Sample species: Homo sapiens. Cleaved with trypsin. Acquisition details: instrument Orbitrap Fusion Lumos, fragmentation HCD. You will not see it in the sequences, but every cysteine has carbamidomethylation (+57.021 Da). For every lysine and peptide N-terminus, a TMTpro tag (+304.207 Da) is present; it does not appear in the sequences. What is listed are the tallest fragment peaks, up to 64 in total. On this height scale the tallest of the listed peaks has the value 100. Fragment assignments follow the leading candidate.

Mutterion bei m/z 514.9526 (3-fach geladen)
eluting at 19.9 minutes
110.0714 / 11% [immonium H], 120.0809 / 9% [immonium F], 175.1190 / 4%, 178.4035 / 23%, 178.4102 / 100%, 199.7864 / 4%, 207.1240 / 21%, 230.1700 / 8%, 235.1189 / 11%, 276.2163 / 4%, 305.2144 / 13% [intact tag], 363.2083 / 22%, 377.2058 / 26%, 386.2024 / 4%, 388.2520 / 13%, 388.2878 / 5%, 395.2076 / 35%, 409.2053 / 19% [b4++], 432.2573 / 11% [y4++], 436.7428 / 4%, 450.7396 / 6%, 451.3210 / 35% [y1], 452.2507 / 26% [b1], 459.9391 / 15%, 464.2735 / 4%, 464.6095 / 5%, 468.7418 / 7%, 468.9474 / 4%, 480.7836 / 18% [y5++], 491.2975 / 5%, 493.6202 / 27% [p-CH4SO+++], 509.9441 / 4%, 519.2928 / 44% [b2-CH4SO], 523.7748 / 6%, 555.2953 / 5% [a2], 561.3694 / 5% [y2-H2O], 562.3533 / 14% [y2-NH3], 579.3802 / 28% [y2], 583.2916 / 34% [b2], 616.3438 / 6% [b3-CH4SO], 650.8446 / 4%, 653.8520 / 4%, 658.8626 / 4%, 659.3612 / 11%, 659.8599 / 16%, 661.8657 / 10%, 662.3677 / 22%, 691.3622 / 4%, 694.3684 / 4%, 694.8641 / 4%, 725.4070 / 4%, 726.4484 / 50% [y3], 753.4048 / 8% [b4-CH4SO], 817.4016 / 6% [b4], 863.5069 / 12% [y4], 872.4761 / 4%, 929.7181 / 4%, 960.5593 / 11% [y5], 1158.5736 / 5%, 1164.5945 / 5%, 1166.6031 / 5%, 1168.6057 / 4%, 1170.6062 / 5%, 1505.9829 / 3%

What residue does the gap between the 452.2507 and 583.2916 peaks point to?
The gap comes to 131.0409. The residue that fits is methionine (M), residue mass 131.0405.

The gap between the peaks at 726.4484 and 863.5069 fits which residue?
Between the peaks lies a gap of 137.0585, matching histidine (H), for which the residue mass is 137.0589.

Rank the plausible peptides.
M(ox)MPHFQK
Match probability: 0.99